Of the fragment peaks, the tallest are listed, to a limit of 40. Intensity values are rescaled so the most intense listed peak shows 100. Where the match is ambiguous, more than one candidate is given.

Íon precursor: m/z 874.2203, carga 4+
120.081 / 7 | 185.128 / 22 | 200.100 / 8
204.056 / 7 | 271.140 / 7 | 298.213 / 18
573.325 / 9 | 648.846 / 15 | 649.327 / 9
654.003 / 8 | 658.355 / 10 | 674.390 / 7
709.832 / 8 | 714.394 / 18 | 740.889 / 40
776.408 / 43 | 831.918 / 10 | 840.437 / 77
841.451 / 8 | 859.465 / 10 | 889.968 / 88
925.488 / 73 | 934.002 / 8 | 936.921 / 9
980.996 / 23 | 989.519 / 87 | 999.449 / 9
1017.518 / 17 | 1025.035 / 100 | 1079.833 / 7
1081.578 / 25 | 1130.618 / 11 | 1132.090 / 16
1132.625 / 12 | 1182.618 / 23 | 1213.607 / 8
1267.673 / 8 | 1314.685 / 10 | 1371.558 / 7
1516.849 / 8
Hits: {"IAIFGATGQTGLTTLAQAVQAGYEVTVLVRDSSR": "90%"}
Modifications: none
Calculated mass: 3492.8576 Da
Share of listed intensity explained: 81%
Bond coverage: 15 of 33
Source protein: Flavin reductase (NADPH) (BLVRB, P30043)
Protein positions: 6-39
Peaks accounted for:
imm. F: 120.08
b2: 185.13
internal-AQ: 200.10
internal-AQA: 271.14
b3: 298.21
b7: 674.39
y13++: 740.89
y14++: 776.41
y15-NH3++: 831.92
y15++: 840.44
b9-H2O: 841.45
b9: 859.47
y16++: 889.97
y17++: 925.49
y18-NH3++: 981.00
y18++: 989.52
y19++: 1025.04
y20++: 1081.58
b12: 1130.62
y21++: 1132.09
y22++: 1182.62
y24++: 1267.67
b16: 1516.85

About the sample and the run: Origin (species): Homo sapiens. The sample was digested using trypsin. Fragmentation method: HCD.